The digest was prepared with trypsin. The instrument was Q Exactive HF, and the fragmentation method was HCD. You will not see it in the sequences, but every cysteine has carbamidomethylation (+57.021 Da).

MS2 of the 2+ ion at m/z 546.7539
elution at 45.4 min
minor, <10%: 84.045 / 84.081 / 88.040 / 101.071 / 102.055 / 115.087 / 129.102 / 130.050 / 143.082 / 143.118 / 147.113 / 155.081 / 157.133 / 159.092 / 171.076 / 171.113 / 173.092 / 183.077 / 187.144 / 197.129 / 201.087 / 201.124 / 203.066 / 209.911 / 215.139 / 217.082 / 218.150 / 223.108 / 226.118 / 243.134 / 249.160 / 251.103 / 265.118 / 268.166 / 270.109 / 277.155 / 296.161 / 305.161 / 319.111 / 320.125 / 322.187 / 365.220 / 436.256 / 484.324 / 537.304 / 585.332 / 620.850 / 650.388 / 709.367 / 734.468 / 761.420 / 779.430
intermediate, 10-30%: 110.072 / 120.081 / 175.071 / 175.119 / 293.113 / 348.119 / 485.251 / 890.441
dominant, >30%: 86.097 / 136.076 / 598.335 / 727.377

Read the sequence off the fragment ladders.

In neutral form, the 2+ precursor at m/z 546.7539 has a mass of 1091.493 Da.

Start at 19.018 (water plus a proton) and follow the y series from the C-terminus:
y1 175.119: +156.101 = R
y2 322.187: +147.068 = F
y3 485.251: +163.064 = Y
y4 598.335: +113.084 = L/I
y5 727.377: +129.042 = E
y6 890.441: +163.064 = Y
Step from the last y ion to MH+: 202.06 = a gap (could be A + M, or D + S, in either order)

Result: [202.06 Da]YELYFR, incomplete where a mass is shown. Leu and Ile weigh the same, so both are written L.

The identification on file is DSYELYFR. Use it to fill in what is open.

Gap 202.06 -> DS (202.059)
The whole peptide comes to 1091.492 Da, against 1091.493 measured.

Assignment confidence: very high
Fragment assignments: imm E-H2O (84.05), imm L/I (86.10), a1 (88.04), imm E (102.06), imm F (120.08), imm Y (136.08), a2 (175.07), y1 (175.12), b2 (203.07), int. EL-CO (215.14), int. SY-CO (223.11), int. EL (243.13), int. LY-CO (249.16), int. SY (251.10), int. YE-CO (265.12), int. LY (277.16), int. YE (293.11), y2-NH3 (305.16), y2 (322.19), b3-H2O (348.12), y3 (485.25), y4 (598.34), y5-H2O (709.37), y5 (727.38), y6 (890.44)